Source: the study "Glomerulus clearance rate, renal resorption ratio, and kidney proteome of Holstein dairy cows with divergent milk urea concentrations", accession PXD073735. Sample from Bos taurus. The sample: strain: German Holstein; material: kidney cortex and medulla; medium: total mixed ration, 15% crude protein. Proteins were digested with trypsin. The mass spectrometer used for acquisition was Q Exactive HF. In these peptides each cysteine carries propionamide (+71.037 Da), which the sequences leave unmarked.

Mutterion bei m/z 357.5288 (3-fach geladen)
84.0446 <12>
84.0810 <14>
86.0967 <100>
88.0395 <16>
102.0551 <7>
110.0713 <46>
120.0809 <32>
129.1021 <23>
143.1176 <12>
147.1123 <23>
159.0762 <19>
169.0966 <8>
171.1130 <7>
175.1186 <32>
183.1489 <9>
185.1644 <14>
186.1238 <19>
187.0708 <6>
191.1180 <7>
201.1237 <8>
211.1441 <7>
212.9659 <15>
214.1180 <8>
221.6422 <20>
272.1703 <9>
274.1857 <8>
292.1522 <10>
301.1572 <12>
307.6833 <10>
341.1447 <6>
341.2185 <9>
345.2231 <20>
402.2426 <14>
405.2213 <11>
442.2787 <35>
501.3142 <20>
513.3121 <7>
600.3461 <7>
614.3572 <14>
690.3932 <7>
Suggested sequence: SGVHTFPAVR
How sure: secure, 99%
Next best: n/a
Elemental formula: C48H75N15O13
Precursor mass error: -2.2 ppm
Observed mass: 1069.565 Da
Assignments: 110.0713 immonium H | 120.0809 immonium F | 175.1186 y1 | 221.6422 y4++ | 274.1857 y2 | 345.2231 y3 | 405.2213 y7-H2O++ | 442.2787 y4 | 690.3932 y6